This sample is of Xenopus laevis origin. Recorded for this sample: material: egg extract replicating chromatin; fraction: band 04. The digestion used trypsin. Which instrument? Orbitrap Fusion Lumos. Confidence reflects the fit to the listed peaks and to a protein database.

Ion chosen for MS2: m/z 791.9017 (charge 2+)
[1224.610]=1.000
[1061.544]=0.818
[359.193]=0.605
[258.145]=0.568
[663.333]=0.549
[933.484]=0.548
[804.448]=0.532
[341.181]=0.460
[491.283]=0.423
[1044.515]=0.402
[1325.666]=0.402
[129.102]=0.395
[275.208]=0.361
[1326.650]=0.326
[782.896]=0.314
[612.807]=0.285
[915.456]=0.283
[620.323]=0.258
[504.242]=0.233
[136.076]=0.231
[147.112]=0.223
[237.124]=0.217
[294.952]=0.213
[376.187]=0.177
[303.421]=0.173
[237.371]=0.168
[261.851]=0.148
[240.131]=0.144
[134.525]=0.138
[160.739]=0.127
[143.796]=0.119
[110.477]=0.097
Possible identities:
- SGLTYQEALESEKK - high
Modified residues: none | Formula: C68H111N17O26 | Calculated mass: 1581.7886 Da | Precursor mass error: +0.1 ppm | Explained intensity: 79% | Backbone bonds with an ion: 9 of 13 | Observed mass: 1581.789 Da
Labelled peaks: 147.112 is y1, 275.208 is y2, 491.283 is y4, 620.323 is y5, 804.448 is y7, 933.484 is y8, 1061.544 is y9, 1224.610 is y10, 612.807 is y10^2, 1325.666 is y11, 663.333 is y11^2, 258.145 is b3, 359.193 is b4, 129.102 is y1-18, 1044.515 is y9-17, 341.181 is b4-18, 504.242 is b5-18, 782.896 is precursor-18^2, 136.076 is immonium Y